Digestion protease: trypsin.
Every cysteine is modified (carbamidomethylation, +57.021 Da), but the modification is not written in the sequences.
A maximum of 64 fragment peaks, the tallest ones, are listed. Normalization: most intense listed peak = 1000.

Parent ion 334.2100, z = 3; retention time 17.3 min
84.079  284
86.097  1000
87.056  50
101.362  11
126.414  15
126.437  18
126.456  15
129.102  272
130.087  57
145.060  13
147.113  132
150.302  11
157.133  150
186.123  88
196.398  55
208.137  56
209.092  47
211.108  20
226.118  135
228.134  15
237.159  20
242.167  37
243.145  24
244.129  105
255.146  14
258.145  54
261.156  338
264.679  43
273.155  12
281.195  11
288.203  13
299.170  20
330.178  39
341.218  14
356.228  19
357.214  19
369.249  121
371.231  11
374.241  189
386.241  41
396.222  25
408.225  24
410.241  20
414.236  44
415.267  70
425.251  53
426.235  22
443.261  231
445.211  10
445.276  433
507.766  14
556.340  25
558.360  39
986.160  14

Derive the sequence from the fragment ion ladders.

The precursor has m/z 334.2100 and charge 3+, which gives a neutral mass of 999.608 Da.

y series, C-terminal residue first, counted from water plus a proton (19.018):
y1 147.113: +128.095 = K
y2 261.156: +114.043 = N
y3 374.241: +113.085 = L/I
y4 445.276: +71.035 = A
y5 558.360: +113.084 = L/I
Difference between MH+ and the last y ion: 442.26 = a gap that this step does not resolve

b ions in order from the N-terminus, measured from a proton (1.007):
b2 186.123: +185.116 = tentatively G + K, order unknown
b3 273.155: +87.032 = S
b4 330.178: +57.023 = G
b5 443.261: +113.083 = L/I
b6 556.340: +113.079 = L/I

Reading, N- to C-terminus: <185.116>SGLLALNK (unresolved stretches are given as masses). Mass does not tell L from I, so L stands for either.

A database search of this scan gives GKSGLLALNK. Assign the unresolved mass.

- GK: calculated 185.116, observed 185.116
The peptide's calculated mass is 999.608 Da.

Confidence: 0.99
Peaks accounted for: 86.097 (imm L/I); 445.276 (y4); 261.156 (y2); 129.102 (y1-H2O); 443.261 (b5); 374.241 (y3); 147.113 (y1); 244.129 (y2-NH3); 186.123 (b2); 415.267 (a5); 130.087 (y1-NH3); 258.145 (internal SGL); 425.251 (b5-H2O); 87.056 (imm N); 386.241 (internal KSGL); 330.178 (b4); 558.360 (y5); 556.340 (b6); 243.145 (y2-H2O); 426.235 (b5-NH3); 299.170 (internal ALN); 356.228 (y3-H2O); 357.214 (y3-NH3); 228.134 (internal LN); 255.146 (b3-H2O); 145.060 (internal SG); 273.155 (b3); 371.231 (internal SGLL)